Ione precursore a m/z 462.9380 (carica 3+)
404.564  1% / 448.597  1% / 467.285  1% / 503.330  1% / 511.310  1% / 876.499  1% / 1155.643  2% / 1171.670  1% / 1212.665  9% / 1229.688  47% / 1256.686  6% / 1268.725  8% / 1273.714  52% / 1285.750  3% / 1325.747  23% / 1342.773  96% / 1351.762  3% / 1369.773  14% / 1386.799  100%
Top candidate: TPRRPFEKSRL [90%]
Mods: none
Formula: C61H103N21O16
Mass error: +2.2 ppm
Intensity explained: 31%
Backbone bonds with an ion: 3 of 10
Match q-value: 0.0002
Source protein: Small ribosomal subunit protein uS4 (RPS9, P46781)
Protein positions: 15-25
Species: Homo sapiens
Fragment ions:
m/z 503.330: y4
m/z 511.310: b4
m/z 876.499: y7
m/z 1171.670: y9-NH3
m/z 1268.725: y10-NH3
m/z 1285.750: y10
m/z 1386.799: parent

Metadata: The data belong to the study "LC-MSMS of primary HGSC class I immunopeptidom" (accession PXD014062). The sample is from Homo sapiens. Sample conditions: material: ovarian tumor tissue; clinical group: high-grade serous ovarian carcinoma; extract: MHC class I immunoprecipitated peptides (W6/32). Note that the peptides were measured with no protease digestion. Instrument = Q Exactive HF.